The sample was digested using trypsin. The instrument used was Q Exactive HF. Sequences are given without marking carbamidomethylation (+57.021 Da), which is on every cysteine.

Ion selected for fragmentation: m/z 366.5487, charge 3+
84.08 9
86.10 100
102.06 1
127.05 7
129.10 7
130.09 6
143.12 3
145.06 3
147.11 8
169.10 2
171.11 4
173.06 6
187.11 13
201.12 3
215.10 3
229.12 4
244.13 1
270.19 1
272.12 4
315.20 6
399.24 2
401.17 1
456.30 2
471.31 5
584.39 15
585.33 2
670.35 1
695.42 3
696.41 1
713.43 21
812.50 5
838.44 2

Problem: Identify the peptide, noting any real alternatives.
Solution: LGDVELRPAK
Posterior probability: 99%

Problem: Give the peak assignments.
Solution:
Imm-K-NH3	84.08
Imm-L/I	86.10
Imm-E	102.06
y1-H2O	129.10
y1-NH3	130.09
a2	143.12
int. GD-CO	145.06
y1	147.11
int. PA	169.10
b2	171.11
int. GD	173.06
int. DV-CO	187.11
y2-NH3	201.12
int. DV	215.10
int. VE	229.12
int. LR	270.19
int. GDV	272.12
y3	315.20
int. ELR	399.24
int. GDVE	401.17
y4	471.31
y5	584.39
y6-H2O	695.42
y6-NH3	696.41
y6	713.43
y7	812.50